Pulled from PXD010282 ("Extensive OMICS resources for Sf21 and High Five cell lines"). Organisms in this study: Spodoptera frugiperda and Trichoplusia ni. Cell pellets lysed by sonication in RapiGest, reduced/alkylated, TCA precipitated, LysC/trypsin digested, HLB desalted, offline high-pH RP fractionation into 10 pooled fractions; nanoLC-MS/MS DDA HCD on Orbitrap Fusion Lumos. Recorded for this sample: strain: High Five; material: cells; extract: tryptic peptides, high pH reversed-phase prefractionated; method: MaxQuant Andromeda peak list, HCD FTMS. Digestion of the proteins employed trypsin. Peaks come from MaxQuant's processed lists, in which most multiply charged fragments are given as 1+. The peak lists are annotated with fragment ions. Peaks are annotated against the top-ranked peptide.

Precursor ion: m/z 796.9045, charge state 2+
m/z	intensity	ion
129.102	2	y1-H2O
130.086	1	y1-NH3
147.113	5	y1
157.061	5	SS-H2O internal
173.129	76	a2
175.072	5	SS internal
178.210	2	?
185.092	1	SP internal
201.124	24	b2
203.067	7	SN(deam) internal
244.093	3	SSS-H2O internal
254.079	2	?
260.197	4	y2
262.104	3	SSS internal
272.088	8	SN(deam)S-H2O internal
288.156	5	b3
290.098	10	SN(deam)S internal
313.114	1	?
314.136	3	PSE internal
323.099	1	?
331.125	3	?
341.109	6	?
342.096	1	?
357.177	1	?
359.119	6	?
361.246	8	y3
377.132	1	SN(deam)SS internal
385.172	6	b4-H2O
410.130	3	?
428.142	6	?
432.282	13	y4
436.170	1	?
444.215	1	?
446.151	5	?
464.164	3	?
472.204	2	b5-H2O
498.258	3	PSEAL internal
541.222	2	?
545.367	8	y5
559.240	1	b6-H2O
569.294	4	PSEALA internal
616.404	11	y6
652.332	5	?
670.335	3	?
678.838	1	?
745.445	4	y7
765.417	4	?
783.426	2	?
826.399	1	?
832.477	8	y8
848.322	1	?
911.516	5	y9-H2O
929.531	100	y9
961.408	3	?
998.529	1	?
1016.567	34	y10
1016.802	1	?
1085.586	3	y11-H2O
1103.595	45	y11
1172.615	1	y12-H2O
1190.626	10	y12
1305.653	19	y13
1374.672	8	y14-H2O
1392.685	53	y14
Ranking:
#1 SISN(deam)SSSPSEALATLK (0.99)
Elemental formula: C66H113N17O28 | Monoisotopic mass: 1591.7941 Da | Matched intensity: 88% | Cleavages seen: 14 of 15 | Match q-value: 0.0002 | From protein: Cystathionine beta-synthase (LOC113504890, A0A7E5WSQ6) | Organism: Trichoplusia ni | Neutral mass: 1591.794 Da | Residues the ladder does not order: S1-I2